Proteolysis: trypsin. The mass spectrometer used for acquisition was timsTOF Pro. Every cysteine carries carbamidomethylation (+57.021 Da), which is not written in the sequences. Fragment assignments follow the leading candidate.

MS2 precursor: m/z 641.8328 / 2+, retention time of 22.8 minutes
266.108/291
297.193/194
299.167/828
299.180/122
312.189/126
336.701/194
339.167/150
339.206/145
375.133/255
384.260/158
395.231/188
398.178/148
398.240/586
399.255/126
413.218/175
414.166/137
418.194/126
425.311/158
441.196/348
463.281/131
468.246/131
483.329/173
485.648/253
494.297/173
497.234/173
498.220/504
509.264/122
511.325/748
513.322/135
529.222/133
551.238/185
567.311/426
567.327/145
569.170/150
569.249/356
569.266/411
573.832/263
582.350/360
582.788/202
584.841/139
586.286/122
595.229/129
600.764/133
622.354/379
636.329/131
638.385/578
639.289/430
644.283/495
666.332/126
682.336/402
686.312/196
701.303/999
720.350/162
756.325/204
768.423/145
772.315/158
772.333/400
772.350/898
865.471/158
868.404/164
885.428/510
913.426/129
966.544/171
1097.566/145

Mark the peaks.
y4 at 418.194, y6 at 644.283, y7 at 701.303, y8 at 772.350, y9 at 885.428, y11 at 1097.566, b3 at 299.167, b4 at 398.240, b5 at 511.325, b6 at 582.350, b9 at 865.471, y5-H2O at 529.222, y9-NH3 at 868.404, b5-NH3 at 494.297, b7-NH3 at 622.354, a5 at 483.329, internal PEVD at 441.196

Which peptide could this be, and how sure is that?
NALVIAGPEVDAN, 0.99

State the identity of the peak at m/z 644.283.
At m/z 644.283: y6, corresponding to the last 6 residues (PEVDAN), charge 1+.

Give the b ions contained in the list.
b3, b4, b5, b6 and b9.

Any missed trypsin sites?
No missed cleavages.